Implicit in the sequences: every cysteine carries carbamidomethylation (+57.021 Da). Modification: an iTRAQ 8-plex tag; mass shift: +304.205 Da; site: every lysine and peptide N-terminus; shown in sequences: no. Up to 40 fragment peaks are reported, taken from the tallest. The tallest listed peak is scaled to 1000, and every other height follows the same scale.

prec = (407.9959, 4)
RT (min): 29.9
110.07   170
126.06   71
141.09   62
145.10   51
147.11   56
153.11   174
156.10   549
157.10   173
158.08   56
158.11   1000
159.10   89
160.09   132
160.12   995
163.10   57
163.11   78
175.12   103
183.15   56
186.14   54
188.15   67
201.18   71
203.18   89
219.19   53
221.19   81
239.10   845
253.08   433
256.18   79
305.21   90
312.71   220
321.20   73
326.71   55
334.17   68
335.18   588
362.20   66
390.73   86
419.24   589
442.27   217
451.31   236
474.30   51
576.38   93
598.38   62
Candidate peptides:
  HPIQGPPFK 99%
PTMs: only the fixed ones; Chemical formula: C63[13C]14H121N19[15N]2O17; Error: -7.0 ppm; Explained intensity: 18%; Organism: Penaeus vannamei; Precursor neutral mass: 1627.954 Da; Residues whose order the peaks leave open: P2-I3
Identified fragments: 110.07 imm(H); 305.21 whole tag; 326.71 b3 2+; 390.73 b4 2+; 419.24 b5 2+; 442.27 b1; 451.31 y1; 598.38 y2

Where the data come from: The sample was obtained from Penaeus vannamei. Sample details: material: hepatopancreas; treatment: white spot syndrome virus infection; time: 12 h post infection. Enzymatic digestion was performed using trypsin. The measurements were made on Q Exactive HF.